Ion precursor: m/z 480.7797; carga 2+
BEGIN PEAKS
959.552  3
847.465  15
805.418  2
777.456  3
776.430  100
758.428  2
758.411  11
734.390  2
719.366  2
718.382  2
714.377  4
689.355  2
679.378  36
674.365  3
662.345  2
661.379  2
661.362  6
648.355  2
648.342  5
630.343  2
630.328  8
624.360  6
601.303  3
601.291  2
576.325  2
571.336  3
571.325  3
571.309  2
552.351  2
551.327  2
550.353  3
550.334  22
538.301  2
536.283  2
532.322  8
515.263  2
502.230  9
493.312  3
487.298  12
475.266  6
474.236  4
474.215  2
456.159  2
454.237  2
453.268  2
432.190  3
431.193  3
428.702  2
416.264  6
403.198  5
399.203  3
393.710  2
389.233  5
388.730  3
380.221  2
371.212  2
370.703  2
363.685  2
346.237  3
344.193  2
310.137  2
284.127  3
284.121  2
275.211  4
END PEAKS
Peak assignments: 275.211 = y2, 284.121 = PEG internal, 431.193 = PEGF internal, 493.312 = y4, 502.230 = PEGFA internal, 550.334 = y5, 630.328 = PEGFAK internal, 661.362 = y6-18, 662.345 = y6-17, 679.378 = y6, 758.411 = y7-18, 776.430 = y7, 847.465 = y8
Peptide: LAPEGFAKK
Reliability: very strong, 99%
Modifications: none
Formula: C45H73N11O12
Monoisotopic mass: 959.5440 Da
Bond coverage: 6 of 8
Stretches of unproven order: F6-A7

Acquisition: The specimen is from Chryseobacterium nematophagum. Recorded for this sample: material: culture supernatant (secreted proteins); time: overnight culture; extract: TCA precipitation. Proteolysis was carried out with trypsin. The peptides were measured on timsTOF HT.